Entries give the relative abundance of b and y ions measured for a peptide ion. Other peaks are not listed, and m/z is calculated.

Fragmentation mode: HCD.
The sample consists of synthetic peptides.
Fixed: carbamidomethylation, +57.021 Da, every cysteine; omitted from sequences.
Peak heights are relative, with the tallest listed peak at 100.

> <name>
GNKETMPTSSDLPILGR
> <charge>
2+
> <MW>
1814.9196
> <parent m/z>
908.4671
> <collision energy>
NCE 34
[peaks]
1. mz=175.119 int=17 y1
2. mz=232.140 int=6 y2
3. mz=300.167 int=6 b3
4. mz=429.209 int=14 b4
5. mz=530.257 int=11 b5
6. mz=555.361 int=18 y5
7. mz=661.297 int=8 b6
8. mz=668.445 int=40 y6
9. mz=783.472 int=5 y7
10. mz=957.536 int=10 y9
11. mz=1058.584 int=17 y10
12. mz=1155.637 int=100 y11
13. mz=1286.677 int=21 y12
14. mz=1387.725 int=20 y13
15. mz=1516.768 int=10 y14

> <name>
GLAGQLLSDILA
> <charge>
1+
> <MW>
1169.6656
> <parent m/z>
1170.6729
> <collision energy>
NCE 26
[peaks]
1. mz=299.171 int=16 b4
2. mz=540.314 int=55 b6
3. mz=653.398 int=48 b7
4. mz=855.457 int=98 b9
5. mz=968.541 int=100 b10
6. mz=1081.625 int=43 b11

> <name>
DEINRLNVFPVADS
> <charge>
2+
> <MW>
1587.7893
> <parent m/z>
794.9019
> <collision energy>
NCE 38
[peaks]
1. mz=106.050 int=11 y1
2. mz=221.077 int=27 y2
3. mz=245.077 int=29 b2
4. mz=292.114 int=12 y3
5. mz=358.161 int=7 b3
6. mz=391.182 int=5 y4
7. mz=428.220 int=12 b7 2+
8. mz=472.204 int=3 b4
9. mz=477.754 int=15 b8 2+
10. mz=488.235 int=63 y5
11. mz=551.288 int=1 b9 2+
12. mz=599.814 int=2 b10 2+
13. mz=628.305 int=25 b5
14. mz=635.304 int=15 y6
15. mz=741.389 int=10 b6
16. mz=742.381 int=2 b13 2+
17. mz=855.432 int=72 b7
18. mz=954.500 int=91 b8
19. mz=1101.569 int=100 b9
20. mz=1198.621 int=2 b10
21. mz=1231.643 int=4 y11
22. mz=1297.690 int=7 b11
23. mz=1368.727 int=2 b12

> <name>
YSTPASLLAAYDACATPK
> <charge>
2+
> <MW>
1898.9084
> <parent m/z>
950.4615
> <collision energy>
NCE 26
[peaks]
1. mz=244.166 int=27 y2
2. mz=345.213 int=7 y3
3. mz=576.281 int=9 y5
4. mz=647.318 int=13 y6
5. mz=647.329 int=13 y12 2+
6. mz=762.345 int=18 y7
7. mz=774.890 int=54 y15 2+
8. mz=825.414 int=10 y16 2+
9. mz=833.440 int=4 b8
10. mz=904.477 int=5 b9
11. mz=925.408 int=39 y8
12. mz=996.445 int=64 y9
13. mz=1067.483 int=100 y10
14. mz=1180.567 int=72 y11
15. mz=1293.651 int=22 y12
16. mz=1380.683 int=22 y13
17. mz=1451.720 int=8 y14
18. mz=1548.773 int=21 y15

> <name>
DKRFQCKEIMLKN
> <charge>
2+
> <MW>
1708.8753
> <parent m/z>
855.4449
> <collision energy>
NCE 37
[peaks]
1. mz=133.061 int=9 y1
2. mz=244.129 int=28 b2
3. mz=261.156 int=100 y2
4. mz=374.240 int=13 y3
5. mz=400.230 int=11 b3
6. mz=482.245 int=41 b7 2+
7. mz=505.280 int=11 y4
8. mz=546.766 int=86 b8 2+
9. mz=603.308 int=81 b9 2+
10. mz=668.829 int=53 b10 2+
11. mz=675.357 int=23 b5
12. mz=725.371 int=31 b11 2+
13. mz=963.483 int=30 b7
14. mz=1092.526 int=67 b8
15. mz=1205.609 int=21 b9
16. mz=1336.650 int=25 b10

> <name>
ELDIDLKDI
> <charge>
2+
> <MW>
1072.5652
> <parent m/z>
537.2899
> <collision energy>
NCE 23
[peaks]
1. mz=132.102 int=12 y1
2. mz=243.134 int=19 b2
3. mz=247.129 int=17 y2
4. mz=358.161 int=9 b3
5. mz=358.713 int=5 y6 2+
6. mz=375.224 int=33 y3
7. mz=416.227 int=6 y7 2+
8. mz=471.245 int=4 b4
9. mz=472.769 int=3 y8 2+
10. mz=488.308 int=26 y4
11. mz=586.272 int=4 b5
12. mz=603.335 int=100 y5
13. mz=699.356 int=4 b6
14. mz=716.419 int=23 y6
15. mz=827.451 int=1 b7
16. mz=831.446 int=63 y7
17. mz=942.478 int=8 b8
18. mz=944.530 int=1 y8

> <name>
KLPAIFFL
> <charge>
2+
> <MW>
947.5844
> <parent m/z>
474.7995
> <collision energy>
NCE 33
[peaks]
1. mz=132.102 int=52 y1
2. mz=242.186 int=10 b2
3. mz=279.170 int=100 y2
4. mz=335.718 int=1 b6 2+
5. mz=339.239 int=2 b3
6. mz=410.276 int=12 b4
7. mz=426.239 int=5 y3
8. mz=523.360 int=50 b5
9. mz=539.323 int=1 y4
10. mz=670.429 int=49 b6
11. mz=707.413 int=3 y6
12. mz=817.497 int=11 b7

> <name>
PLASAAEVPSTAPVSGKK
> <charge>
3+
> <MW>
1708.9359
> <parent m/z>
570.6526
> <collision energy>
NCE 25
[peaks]
1. mz=147.113 int=6 y1
2. mz=211.144 int=10 b2
3. mz=282.181 int=7 b3
4. mz=308.195 int=6 y6 2+
5. mz=369.213 int=2 b4
6. mz=440.250 int=2 b5
7. mz=486.280 int=100 y10 2+
8. mz=511.287 int=8 b6
9. mz=535.814 int=8 y11 2+
10. mz=615.382 int=21 y6
11. mz=635.854 int=2 y13 2+
12. mz=640.330 int=55 b7
13. mz=671.372 int=3 y14 2+
14. mz=686.420 int=5 y7
15. mz=714.888 int=4 y15 2+
16. mz=739.398 int=28 b8
17. mz=750.407 int=19 y16 2+
18. mz=787.467 int=5 y8
19. mz=806.949 int=6 y17 2+
20. mz=874.499 int=7 y9
21. mz=971.552 int=37 y10

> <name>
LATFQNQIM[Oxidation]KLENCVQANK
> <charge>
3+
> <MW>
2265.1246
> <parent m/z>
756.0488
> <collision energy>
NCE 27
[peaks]
1. mz=147.113 int=8 y1
2. mz=185.128 int=60 b2
3. mz=261.156 int=19 y2
4. mz=286.176 int=32 b3
5. mz=332.193 int=21 y3
6. mz=360.179 int=1 y6 2+
7. mz=417.200 int=2 y7 2+
8. mz=433.245 int=5 b4
9. mz=460.251 int=21 y4
10. mz=481.722 int=2 y8 2+
11. mz=538.264 int=4 y9 2+
12. mz=559.320 int=14 y5
13. mz=561.303 int=9 b5
14. mz=596.313 int=9 b10 2+
15. mz=602.311 int=20 y10 2+
16. mz=652.855 int=6 b11 2+
17. mz=675.346 int=5 b6
18. mz=675.829 int=29 y11 2+
19. mz=717.376 int=13 b12 2+
20. mz=719.350 int=20 y6
21. mz=732.371 int=36 y12 2+
22. mz=774.398 int=4 b13 2+
23. mz=796.400 int=15 y13 2+
24. mz=803.405 int=7 b7
25. mz=833.393 int=59 y7
26. mz=853.422 int=80 y14 2+
27. mz=854.413 int=31 b14 2+
28. mz=903.948 int=2 b15 2+
29. mz=916.489 int=6 b8
30. mz=917.451 int=68 y15 2+
31. mz=962.436 int=42 y8
32. mz=990.985 int=57 y16 2+
33. mz=1003.495 int=4 b17 2+
34. mz=1041.509 int=100 y17 2+
35. mz=1060.517 int=2 b18 2+
36. mz=1063.524 int=6 b9
37. mz=1075.520 int=11 y9
38. mz=1077.028 int=28 y18 2+
39. mz=1203.615 int=4 y10
40. mz=1350.650 int=2 y11

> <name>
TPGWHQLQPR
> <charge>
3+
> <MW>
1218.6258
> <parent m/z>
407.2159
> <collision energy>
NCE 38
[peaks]
1. mz=175.119 int=38 y1
2. mz=199.108 int=6 b2
3. mz=272.172 int=68 y2
4. mz=389.720 int=55 y6 2+
5. mz=400.230 int=34 y3
6. mz=482.759 int=3 y7 2+
7. mz=511.270 int=9 y8 2+
8. mz=513.314 int=81 y4
9. mz=559.796 int=2 y9 2+
10. mz=579.267 int=1 b5
11. mz=641.373 int=100 y5
12. mz=778.432 int=47 y6
13. mz=964.511 int=2 y7
14. mz=1021.533 int=7 y8

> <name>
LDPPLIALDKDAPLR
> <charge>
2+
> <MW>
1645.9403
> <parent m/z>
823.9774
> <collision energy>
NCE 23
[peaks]
1. mz=175.119 int=1 y1
2. mz=229.118 int=1 b2
3. mz=326.171 int=1 b3
4. mz=385.256 int=1 y3
5. mz=423.224 int=1 b4
6. mz=456.293 int=4 y4
7. mz=536.308 int=1 b5
8. mz=571.320 int=1 y5
9. mz=612.869 int=1 y11 2+
10. mz=649.392 int=2 b6
11. mz=661.396 int=1 y12 2+
12. mz=699.415 int=1 y6
13. mz=709.922 int=100 y13 2+
14. mz=720.429 int=1 b7
15. mz=767.435 int=2 y14 2+
16. mz=814.442 int=1 y7
17. mz=833.513 int=1 b8
18. mz=927.526 int=1 y8
19. mz=948.540 int=1 b9
20. mz=998.563 int=3 y9
21. mz=1111.647 int=1 y10
22. mz=1191.662 int=1 b11
23. mz=1224.731 int=1 y11
24. mz=1262.699 int=1 b12
25. mz=1321.784 int=1 y12
26. mz=1418.837 int=1 y13

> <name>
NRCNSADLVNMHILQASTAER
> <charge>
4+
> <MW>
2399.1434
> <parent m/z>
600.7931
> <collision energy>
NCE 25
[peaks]
1. mz=175.119 int=19 y1
2. mz=282.143 int=6 y5 2+
3. mz=316.632 int=30 b5 2+
4. mz=352.151 int=8 b6 2+
5. mz=375.199 int=22 y3
6. mz=409.664 int=38 b7 2+
7. mz=466.206 int=29 b8 2+
8. mz=476.246 int=31 y4
9. mz=545.225 int=10 b4
10. mz=563.278 int=62 y5
11. mz=590.305 int=10 y16 3+
12. mz=619.316 int=10 y17 3+
13. mz=628.824 int=12 y11 2+
14. mz=632.257 int=20 b5
15. mz=634.315 int=38 y6
16. mz=685.846 int=91 y12 2+
17. mz=703.294 int=18 b6
18. mz=735.380 int=80 y13 2+
19. mz=762.374 int=50 y7
20. mz=763.354 int=38 b13 2+
21. mz=791.922 int=36 y14 2+
22. mz=818.321 int=52 b7
23. mz=819.896 int=23 b14 2+
24. mz=849.436 int=100 y15 2+
25. mz=875.458 int=16 y8
26. mz=883.925 int=24 b15 2+
27. mz=884.954 int=24 y16 2+
28. mz=919.443 int=18 b16 2+
29. mz=931.405 int=25 b8
30. mz=988.542 int=14 y9

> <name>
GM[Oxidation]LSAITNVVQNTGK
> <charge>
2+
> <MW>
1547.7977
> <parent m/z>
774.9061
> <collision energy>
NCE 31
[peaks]
1. mz=147.113 int=4 y1
2. mz=204.134 int=12 y2
3. mz=205.064 int=93 b2
4. mz=305.182 int=13 y3
5. mz=318.148 int=25 b3
6. mz=405.180 int=12 b4
7. mz=419.225 int=29 y4
8. mz=476.217 int=17 b5
9. mz=547.283 int=36 y5
10. mz=589.301 int=4 b6
11. mz=646.352 int=49 y6
12. mz=690.349 int=2 b7
13. mz=745.420 int=17 y7
14. mz=859.463 int=34 y8
15. mz=903.460 int=3 b9
16. mz=960.511 int=100 y9
17. mz=1002.529 int=2 b10
18. mz=1073.595 int=48 y10
19. mz=1144.632 int=38 y11
20. mz=1231.664 int=44 y12
21. mz=1344.748 int=18 y13